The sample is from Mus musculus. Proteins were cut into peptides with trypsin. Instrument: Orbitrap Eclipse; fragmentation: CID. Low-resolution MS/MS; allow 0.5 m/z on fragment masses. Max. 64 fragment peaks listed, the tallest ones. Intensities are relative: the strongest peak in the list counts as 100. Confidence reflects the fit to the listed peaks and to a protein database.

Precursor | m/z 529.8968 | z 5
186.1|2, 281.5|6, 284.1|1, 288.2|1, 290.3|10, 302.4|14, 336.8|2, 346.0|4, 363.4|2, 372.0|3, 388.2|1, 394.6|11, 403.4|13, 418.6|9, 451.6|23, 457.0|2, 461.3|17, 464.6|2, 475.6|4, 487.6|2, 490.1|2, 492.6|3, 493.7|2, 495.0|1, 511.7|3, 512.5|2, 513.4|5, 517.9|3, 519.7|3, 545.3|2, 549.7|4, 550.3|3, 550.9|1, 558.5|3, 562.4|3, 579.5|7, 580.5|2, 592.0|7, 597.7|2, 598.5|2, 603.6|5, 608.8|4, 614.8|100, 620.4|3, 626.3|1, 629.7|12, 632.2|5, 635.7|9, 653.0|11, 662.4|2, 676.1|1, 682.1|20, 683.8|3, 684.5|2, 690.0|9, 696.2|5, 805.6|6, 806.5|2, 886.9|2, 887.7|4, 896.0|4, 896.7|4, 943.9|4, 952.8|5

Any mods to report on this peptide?
Yes, record a TMTpro tag on the N-terminus and a TMTpro tag on K18.

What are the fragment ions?
290.3,y2++
302.4,b3++
372.0,y3++
403.4,b5++
418.6,b1+
451.6,y1+
475.6,b2+
579.5,y2+
580.5,y2+ isotope
603.6,b3+
614.8,y13+++
653.0,y14+++
682.1,y15+++
805.6,b5+
806.5,b5+ isotope

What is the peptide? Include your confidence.
[TMTpro]-LGQSDPAPLQHQVDIYQK[TMTpro]
Posterior probability: 99%
Competing matches: none

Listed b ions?
b1, b2, b3 and b5.